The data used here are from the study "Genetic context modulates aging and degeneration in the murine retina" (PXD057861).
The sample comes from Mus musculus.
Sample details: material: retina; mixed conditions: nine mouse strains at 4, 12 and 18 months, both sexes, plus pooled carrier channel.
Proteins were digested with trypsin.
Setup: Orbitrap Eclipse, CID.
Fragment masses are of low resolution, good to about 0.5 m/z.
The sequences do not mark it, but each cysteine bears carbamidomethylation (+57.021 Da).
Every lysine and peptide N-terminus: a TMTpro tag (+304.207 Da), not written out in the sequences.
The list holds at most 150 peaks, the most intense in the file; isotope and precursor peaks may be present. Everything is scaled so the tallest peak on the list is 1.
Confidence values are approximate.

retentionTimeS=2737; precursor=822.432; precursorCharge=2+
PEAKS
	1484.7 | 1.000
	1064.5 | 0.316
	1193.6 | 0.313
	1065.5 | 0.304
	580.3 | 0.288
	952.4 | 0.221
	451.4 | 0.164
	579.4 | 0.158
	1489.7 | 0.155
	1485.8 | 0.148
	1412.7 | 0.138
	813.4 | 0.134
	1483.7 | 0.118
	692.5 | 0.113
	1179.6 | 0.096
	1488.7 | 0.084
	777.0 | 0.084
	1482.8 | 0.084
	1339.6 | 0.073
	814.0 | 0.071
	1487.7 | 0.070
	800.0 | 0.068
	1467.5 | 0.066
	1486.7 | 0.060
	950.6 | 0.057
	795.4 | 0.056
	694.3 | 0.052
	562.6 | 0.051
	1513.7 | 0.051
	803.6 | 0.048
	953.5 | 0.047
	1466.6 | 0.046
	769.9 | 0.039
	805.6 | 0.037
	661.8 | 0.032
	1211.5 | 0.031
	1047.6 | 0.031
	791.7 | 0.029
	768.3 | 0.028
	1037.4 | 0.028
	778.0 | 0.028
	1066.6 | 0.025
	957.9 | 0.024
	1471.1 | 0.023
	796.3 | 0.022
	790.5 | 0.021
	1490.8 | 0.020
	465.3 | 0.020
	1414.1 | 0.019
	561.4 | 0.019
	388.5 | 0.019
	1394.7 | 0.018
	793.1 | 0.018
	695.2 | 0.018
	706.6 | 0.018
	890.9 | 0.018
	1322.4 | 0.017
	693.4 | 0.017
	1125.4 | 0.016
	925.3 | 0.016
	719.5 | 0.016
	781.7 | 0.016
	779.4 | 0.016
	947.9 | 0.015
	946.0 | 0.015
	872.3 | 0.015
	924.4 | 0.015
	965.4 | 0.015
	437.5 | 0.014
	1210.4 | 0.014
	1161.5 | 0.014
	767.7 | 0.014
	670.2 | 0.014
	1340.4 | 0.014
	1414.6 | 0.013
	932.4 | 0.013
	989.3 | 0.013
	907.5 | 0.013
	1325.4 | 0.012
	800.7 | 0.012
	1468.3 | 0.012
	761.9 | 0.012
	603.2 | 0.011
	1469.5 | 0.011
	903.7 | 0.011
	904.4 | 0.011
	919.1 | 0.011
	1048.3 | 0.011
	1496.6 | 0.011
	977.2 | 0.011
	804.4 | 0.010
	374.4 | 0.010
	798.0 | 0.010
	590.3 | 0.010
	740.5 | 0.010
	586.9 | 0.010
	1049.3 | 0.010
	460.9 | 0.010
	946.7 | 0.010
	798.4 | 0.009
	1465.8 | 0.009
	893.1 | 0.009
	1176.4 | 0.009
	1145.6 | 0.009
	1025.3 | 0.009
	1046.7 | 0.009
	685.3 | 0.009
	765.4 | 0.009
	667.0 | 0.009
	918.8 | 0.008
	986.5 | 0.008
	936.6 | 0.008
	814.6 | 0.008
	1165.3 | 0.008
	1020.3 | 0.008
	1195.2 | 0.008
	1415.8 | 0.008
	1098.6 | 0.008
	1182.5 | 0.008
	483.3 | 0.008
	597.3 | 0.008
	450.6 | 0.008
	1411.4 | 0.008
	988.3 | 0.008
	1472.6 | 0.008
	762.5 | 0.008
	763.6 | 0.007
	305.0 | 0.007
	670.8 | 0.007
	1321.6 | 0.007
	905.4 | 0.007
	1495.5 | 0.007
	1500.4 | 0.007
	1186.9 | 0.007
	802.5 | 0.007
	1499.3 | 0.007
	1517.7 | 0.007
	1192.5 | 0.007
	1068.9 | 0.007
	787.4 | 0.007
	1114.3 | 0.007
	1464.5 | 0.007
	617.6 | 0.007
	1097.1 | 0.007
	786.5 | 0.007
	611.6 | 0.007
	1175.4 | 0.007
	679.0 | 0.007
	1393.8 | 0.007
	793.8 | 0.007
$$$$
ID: CDNEEIQK (firm)
Formula: C56[13C]14H116N14[15N]4O24S | Monoisotopic mass: 1642.8482 Da | Share of listed intensity explained: 34% | Cleavages seen: 6 of 7 | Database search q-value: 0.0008 | Protein match: Rod cGMP-specific 3',5'-cyclic phosphodiesterase subunit alpha (Pde6a, P27664) | Location: 460-467 | Precursor neutral mass: 1642.849 Da
Peak assignments: 451.4 y1 +K, 579.4 y2 +Q, 692.5 y3 +I, 950.6 y5 +EE, 1064.5 y6 +N, 1179.6 y7 +D, 580.3 b2 +CD, 694.3 b3 +N, 952.4 b5 +EE, 1193.6 b7 +IQ, 803.6 y4-H2O, 795.4 a4, 1037.4 a6, 813.4 precursor-H2O++, 693.4 y3 iso1, 695.2 b3 iso1, 953.5 b5 iso1